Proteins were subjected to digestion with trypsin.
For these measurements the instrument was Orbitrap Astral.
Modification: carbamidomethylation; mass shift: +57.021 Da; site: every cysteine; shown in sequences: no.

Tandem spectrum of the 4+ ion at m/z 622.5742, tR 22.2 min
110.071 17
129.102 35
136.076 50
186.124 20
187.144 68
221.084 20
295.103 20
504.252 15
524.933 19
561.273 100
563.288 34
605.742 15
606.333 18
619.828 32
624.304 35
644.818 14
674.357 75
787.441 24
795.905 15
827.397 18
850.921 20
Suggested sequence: GKLFVEHGQEIYNGQIIGQNSR
Confidence in the match: fairly high
Alternative assignments: none
Monoisotopic mass: 2486.2666 Da; Mass error: +0.4 ppm; Share of listed intensity explained: 61%; Observed mass: 2486.268 Da; Stretches of unproven order: G1-K2, L3-E10, Y12-G14, Q19-R22
Interpreted peaks: imm. H 110.071, imm. Y 136.076, b2 186.124, y4 504.252, b14³⁺ 524.933, y5 561.273, b10²⁺ 563.288, b11²⁺ 619.828, y6 674.357, y7 787.441, b15²⁺ 850.921